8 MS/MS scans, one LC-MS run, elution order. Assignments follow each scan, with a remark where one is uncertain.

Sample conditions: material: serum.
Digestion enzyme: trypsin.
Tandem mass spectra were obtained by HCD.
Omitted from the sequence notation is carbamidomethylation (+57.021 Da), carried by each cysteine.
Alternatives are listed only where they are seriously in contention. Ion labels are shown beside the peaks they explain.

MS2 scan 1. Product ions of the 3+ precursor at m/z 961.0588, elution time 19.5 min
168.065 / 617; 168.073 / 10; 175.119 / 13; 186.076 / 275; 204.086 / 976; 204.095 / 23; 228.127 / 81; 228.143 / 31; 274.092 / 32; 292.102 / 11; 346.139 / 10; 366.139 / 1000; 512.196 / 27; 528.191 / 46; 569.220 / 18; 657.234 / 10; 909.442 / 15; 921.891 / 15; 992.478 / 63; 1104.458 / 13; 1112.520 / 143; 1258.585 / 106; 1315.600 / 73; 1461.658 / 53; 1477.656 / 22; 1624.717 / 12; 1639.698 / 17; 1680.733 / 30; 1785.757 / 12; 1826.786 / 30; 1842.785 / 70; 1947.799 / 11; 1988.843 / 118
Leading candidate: not identified
Precursor neutral mass: 2880.155 Da

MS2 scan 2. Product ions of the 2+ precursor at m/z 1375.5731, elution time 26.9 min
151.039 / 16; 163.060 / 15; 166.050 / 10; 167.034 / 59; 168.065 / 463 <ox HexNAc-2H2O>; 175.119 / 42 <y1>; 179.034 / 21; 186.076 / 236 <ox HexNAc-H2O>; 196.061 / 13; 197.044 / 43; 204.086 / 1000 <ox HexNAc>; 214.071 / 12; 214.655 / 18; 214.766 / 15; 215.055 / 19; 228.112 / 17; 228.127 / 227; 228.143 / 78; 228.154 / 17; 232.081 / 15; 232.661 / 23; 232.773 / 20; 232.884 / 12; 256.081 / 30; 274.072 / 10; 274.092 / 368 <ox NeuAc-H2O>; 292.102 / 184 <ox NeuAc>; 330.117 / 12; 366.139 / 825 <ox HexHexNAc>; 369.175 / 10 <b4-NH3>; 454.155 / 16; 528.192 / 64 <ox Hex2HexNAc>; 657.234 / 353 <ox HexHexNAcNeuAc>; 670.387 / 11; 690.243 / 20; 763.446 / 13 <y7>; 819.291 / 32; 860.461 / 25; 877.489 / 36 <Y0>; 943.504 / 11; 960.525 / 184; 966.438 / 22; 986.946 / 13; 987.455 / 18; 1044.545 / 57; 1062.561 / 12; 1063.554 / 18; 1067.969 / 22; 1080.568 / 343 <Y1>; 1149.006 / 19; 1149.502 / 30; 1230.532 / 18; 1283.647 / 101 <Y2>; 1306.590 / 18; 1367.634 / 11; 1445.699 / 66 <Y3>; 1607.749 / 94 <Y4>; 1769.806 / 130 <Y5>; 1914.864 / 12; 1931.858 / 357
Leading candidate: N[+1872.6505]GTLVAFR
ID confidence: 90%
Alternatives: none in contention
Modifications: an N-glycan of composition HexNAc3Hex6NeuAc1 on N1
Matched intensity: 73%
Precursor neutral mass: 2749.132 Da

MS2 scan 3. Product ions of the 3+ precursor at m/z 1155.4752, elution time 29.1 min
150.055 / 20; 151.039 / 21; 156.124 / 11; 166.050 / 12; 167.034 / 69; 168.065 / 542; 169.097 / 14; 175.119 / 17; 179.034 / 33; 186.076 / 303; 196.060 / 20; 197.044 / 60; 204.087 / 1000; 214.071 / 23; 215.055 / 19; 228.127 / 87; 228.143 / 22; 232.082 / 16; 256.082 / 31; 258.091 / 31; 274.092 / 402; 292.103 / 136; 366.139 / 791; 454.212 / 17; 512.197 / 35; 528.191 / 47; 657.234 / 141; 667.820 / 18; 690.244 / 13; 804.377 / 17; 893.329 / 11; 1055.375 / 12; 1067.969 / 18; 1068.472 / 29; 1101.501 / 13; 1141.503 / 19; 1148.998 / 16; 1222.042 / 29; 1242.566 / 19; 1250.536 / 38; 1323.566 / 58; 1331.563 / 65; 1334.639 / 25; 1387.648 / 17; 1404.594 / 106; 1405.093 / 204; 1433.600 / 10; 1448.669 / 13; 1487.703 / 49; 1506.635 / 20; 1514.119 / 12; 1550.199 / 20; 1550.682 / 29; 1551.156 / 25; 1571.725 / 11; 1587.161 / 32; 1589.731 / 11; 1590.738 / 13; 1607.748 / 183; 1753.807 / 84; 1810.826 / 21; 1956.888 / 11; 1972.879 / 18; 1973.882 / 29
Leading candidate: none found
Precursor neutral mass: 3463.404 Da

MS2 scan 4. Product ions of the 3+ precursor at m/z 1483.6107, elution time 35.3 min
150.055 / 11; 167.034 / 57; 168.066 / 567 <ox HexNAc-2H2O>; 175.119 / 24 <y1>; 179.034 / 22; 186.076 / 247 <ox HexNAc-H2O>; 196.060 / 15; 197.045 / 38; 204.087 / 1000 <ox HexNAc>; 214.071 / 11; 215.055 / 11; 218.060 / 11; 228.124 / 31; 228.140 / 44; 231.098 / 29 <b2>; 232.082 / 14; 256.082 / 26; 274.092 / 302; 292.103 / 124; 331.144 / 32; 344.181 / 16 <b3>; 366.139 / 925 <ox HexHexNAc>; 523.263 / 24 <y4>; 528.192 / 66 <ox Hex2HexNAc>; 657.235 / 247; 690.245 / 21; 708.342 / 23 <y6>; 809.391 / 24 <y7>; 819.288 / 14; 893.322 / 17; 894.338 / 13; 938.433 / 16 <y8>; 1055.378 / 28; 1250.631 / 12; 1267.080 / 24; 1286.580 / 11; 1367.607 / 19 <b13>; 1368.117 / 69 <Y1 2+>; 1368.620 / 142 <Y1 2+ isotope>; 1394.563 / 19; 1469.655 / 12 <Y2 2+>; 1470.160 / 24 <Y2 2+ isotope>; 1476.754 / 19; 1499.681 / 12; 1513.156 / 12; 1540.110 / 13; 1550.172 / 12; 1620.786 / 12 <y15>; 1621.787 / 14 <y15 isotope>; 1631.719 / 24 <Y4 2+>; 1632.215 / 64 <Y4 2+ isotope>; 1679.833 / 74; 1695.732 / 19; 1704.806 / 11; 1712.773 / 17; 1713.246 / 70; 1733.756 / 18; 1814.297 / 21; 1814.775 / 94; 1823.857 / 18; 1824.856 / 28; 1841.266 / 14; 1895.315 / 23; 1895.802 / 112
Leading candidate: TELFSSSCPGGIMLNETGQGYQR plus an N-glycan near 1915 Da; its composition is open, taking the precursor as the M+2 isotope peak
ID confidence: 90%
Alternatives: none in contention
Precursor neutral mass: 4447.810 Da

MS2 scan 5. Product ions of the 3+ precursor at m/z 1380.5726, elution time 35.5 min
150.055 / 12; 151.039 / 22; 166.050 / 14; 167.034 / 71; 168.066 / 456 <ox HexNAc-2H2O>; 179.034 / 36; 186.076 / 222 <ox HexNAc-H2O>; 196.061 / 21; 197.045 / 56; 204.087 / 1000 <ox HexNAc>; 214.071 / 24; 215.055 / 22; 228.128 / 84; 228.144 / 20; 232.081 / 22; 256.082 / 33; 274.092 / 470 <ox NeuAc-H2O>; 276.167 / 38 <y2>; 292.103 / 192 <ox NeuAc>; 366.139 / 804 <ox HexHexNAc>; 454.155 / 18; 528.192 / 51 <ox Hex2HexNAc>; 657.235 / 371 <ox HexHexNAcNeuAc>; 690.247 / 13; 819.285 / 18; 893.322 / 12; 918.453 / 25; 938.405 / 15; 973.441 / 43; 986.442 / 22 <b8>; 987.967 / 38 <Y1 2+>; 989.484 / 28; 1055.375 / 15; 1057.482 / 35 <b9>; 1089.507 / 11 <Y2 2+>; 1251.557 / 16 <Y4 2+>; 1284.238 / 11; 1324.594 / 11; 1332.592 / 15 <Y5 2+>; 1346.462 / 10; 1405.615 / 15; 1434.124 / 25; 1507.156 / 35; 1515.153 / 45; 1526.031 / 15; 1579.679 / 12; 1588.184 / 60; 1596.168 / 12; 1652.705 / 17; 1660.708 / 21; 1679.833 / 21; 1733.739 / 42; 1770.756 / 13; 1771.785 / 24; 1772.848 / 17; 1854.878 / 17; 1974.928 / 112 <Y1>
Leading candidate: VCQDCPLLAPLN[+2366.8253]DTR isolated at M+1
ID confidence: 90%
Alternatives: none in contention
Modifications: an N-glycan of composition HexNAc4Hex6NeuAc2 on N12
Matched intensity: 79%
Precursor neutral mass: 4138.696 Da (M+1 peak)

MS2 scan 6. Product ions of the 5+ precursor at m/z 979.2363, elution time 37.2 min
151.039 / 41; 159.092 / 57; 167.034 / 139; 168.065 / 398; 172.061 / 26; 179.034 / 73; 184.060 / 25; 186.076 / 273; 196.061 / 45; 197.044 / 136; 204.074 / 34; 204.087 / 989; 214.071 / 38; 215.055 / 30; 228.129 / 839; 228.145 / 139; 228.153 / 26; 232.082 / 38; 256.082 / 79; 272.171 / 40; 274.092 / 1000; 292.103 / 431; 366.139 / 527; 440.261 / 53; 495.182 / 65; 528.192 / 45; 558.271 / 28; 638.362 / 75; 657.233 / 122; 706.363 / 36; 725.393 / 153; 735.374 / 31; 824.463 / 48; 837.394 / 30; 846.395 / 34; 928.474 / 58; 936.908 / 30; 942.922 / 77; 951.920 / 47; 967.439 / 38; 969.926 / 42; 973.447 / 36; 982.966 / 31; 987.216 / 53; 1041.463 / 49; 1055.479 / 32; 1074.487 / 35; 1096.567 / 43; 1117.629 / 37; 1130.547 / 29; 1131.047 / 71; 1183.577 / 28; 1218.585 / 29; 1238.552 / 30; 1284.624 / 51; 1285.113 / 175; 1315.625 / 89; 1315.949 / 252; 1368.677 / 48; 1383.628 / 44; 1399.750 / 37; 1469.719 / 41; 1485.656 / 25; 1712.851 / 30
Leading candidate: unknown
Precursor neutral mass: 4891.145 Da

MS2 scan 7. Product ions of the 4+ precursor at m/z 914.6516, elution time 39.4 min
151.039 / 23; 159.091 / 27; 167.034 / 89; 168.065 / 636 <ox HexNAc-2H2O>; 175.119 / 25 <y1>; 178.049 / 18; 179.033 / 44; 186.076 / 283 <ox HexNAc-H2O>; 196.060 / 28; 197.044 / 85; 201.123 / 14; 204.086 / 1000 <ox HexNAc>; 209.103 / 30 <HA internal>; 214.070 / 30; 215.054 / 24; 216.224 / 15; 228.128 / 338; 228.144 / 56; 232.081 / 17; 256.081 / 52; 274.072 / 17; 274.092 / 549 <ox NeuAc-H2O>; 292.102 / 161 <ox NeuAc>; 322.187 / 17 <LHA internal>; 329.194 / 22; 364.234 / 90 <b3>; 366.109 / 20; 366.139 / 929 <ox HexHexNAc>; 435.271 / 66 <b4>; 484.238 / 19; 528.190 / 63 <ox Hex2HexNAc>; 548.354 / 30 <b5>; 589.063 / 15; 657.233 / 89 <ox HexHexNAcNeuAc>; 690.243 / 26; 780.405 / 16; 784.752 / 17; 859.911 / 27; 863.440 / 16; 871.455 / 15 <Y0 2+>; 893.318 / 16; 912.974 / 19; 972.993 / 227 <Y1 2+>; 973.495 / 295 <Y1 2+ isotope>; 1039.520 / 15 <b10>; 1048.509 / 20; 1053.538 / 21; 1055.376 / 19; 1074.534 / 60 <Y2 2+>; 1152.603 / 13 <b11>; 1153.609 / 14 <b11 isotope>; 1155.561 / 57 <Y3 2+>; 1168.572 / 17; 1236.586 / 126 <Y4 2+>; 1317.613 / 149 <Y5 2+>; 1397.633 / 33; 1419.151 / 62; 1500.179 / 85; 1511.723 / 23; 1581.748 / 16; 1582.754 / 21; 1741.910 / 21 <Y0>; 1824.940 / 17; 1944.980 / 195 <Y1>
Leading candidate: LLHALGGDDFLGMLN[+1913.6770]R
ID confidence: 90%
Alternatives: none in contention
Modifications: an N-glycan of composition HexNAc4Hex5NeuAc1 on N15
Matched intensity: 78%
Precursor neutral mass: 3654.577 Da

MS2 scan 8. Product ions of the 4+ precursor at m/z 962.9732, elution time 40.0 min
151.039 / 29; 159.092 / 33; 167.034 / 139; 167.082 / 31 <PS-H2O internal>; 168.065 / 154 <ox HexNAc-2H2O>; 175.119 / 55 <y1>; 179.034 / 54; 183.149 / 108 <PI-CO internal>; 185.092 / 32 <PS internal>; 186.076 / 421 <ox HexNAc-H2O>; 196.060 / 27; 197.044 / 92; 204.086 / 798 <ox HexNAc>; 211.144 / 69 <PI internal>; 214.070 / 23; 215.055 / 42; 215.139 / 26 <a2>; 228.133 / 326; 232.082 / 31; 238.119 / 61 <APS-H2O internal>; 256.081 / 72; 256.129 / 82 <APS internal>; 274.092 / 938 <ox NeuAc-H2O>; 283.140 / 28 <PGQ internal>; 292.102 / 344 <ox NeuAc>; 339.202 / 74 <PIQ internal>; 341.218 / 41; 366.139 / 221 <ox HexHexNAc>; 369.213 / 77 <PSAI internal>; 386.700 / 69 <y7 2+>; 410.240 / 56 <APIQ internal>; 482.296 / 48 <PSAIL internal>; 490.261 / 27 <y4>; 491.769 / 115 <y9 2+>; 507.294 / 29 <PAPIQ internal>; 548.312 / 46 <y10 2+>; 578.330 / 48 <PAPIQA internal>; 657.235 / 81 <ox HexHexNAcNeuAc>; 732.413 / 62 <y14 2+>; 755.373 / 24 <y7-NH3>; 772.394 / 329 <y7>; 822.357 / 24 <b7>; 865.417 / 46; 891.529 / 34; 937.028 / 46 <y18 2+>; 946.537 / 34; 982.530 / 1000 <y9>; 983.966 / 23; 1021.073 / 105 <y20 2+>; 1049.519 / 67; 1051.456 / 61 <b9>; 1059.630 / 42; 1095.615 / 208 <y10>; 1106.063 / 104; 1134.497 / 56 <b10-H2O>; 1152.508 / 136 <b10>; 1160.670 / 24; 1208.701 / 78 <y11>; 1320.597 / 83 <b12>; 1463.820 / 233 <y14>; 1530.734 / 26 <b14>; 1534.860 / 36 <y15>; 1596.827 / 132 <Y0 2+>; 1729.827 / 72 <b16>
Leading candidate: IEETTM[+15.9949]TTQTPAPIQAPSAILPLPGQSVER with O-linked sugar of composition HexNAc1Hex1NeuAc1 (+656.228 Da) (unlocalised)
ID confidence: 90%
Alternatives: none in contention
Precursor neutral mass: 3847.864 Da